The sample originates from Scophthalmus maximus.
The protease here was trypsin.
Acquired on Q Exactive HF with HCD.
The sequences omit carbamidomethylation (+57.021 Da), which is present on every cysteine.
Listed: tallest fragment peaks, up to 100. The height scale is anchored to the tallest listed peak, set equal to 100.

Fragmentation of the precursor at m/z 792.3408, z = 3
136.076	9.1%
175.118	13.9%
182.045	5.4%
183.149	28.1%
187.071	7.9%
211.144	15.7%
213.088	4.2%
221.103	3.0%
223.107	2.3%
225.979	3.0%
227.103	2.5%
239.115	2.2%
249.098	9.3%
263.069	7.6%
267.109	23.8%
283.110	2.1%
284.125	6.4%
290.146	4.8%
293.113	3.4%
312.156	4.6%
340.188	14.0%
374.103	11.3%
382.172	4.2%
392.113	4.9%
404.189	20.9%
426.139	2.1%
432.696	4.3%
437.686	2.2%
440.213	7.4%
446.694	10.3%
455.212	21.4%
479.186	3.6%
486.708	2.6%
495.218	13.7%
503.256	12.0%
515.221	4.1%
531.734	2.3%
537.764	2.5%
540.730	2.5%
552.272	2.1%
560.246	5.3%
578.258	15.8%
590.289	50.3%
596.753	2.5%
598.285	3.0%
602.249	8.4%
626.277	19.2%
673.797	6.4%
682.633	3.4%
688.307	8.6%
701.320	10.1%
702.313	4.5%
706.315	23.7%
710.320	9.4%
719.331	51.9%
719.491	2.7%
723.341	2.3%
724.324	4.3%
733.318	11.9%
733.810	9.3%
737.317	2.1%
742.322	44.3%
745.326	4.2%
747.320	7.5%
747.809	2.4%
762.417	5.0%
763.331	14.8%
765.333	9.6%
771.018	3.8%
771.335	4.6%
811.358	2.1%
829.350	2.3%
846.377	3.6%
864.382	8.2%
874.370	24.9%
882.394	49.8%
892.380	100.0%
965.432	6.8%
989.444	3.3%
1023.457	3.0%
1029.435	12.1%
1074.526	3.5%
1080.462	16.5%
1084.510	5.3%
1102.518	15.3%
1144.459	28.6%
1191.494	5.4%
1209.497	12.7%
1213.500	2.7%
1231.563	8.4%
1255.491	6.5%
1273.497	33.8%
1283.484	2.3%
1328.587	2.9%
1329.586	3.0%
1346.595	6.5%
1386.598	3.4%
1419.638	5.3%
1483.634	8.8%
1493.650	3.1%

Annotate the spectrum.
{"b8": 892.38, "y6": 719.33, "y5": 590.29, "y7": 882.39, "y12 2+": 742.32, "y10": 1273.50, "y9": 1144.46, "internal PI-CO": 183.15, "b8-H2O": 874.37, "b2": 267.11, "b6": 706.32, "internal PIED": 455.21, "y3": 404.19, "internal PDVQGE": 626.28, "y9-CH4SO": 1080.46, "b5": 578.26, "internal PI": 211.14, "b10": 1102.52, "b7": 763.33, "internal EPI": 340.19, "y1": 175.12, "b9 2+": 495.22, "y10-CH4SO": 1209.50, "y8": 1029.44, "y4": 503.26, "y12-H2O 2+": 733.32, "internal EDM(ox)-H2O": 374.10, "b8 2+": 446.69, "y6-H2O": 701.32, "y12-CH4SO 2+": 710.32, "y12-NH3 2+": 733.81, "b2-H2O": 249.10, "imm. Y": 136.08, "y12": 1483.63, "b6-H2O": 688.31, "internal PIEDM(ox)": 602.25, "b11": 1231.56, "y7-H2O": 864.38, "internal GE": 187.07, "internal DM(ox)": 263.07, "b13 2+": 747.32, "internal PDVQ": 440.21, "y8-CH4SO": 965.43, "b12": 1346.60, "y10-H2O": 1255.49, "b12 2+": 673.80, "internal GEP": 284.13, "b5-H2O": 560.25, "b10-H2O": 1084.51, "y12-CH4SO": 1419.64, "internal EDM(ox)": 392.11, "y2": 290.15, "internal PDV": 312.16, "y6-NH3": 702.31, "y7-H2O 2+": 432.70, "b7 2+": 382.17, "b7-H2O": 745.33, "internal PD": 213.09, "y8 2+": 515.22, "b4": 479.19, "a10": 1074.53, "internal YE": 293.11, "y11": 1386.60, "b9": 989.44, "b12-H2O isotope": 1329.59, "b12-H2O": 1328.59, "b9-NH3 2+": 486.71, "internal EP": 227.10, "a2": 239.12, "b8-H2O 2+": 437.69}

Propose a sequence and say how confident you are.
EHPDVQGEPIEDM(ox)YESVNDR
Confidence in the match: very strong

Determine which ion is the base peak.
The peak at m/z 892.380 comes from b8, that is, the first 8 residues (EHPDVQGE), charge 1+.

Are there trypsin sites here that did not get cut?
Zero.